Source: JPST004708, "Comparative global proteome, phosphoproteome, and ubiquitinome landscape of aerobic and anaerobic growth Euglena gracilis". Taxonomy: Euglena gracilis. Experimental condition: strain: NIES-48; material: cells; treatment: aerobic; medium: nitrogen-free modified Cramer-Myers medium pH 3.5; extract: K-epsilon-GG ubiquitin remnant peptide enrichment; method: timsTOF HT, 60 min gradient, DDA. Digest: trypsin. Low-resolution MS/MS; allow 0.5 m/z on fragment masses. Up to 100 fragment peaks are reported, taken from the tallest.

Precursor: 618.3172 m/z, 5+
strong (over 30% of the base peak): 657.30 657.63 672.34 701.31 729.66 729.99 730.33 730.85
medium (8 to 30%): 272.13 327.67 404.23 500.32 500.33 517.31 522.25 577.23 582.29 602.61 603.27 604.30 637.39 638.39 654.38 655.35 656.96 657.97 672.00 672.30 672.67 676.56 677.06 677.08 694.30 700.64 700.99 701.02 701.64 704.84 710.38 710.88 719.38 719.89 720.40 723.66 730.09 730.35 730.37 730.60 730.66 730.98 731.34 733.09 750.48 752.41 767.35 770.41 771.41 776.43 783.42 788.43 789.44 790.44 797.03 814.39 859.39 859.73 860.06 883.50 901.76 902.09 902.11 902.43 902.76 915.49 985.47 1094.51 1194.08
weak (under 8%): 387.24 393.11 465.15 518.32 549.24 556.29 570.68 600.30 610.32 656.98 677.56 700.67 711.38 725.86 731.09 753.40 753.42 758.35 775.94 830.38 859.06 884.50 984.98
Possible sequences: {"GITIKSTSISMYYRVSEEC[Carbamidomethyl]VEHLKTR": "firm, 99%"}
Calculated mass: 3086.5529 Da
Mass error: -1.1 ppm
Matched intensity: 31%
Backbone bonds with an ion: 12 of 25
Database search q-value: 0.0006
Protein match: Elongation factor 2 (EF2, Q9M655)
Precursor neutral mass: 3086.550 Da
Residues the ladder does not order: G1-T3, I4-K5, Y12-V20, K24-R26
Ions assigned: b3 (272.13) | y3-NH3 (387.24) | y3 (404.23) | y4-NH3 (500.32) | y4 (517.31) | y4 13C (518.32) | b6-H2O (582.29) | b6 (600.30) | y5-NH3 (637.39) | y5 (654.38) | y5 13C (655.35) | y15^3 (657.30) | y16^3 (700.67) | b7 (701.31) | y17^3 (729.99) | b8-H2O (770.41) | y6 (783.42) | b8 (788.43) | b8 13C (789.44) | y21^3 (859.06) | b9-H2O (883.50) | y15^2 (985.47) | y17^2 or b19-H2O^2 (1094.51) | y19^2 (1194.08)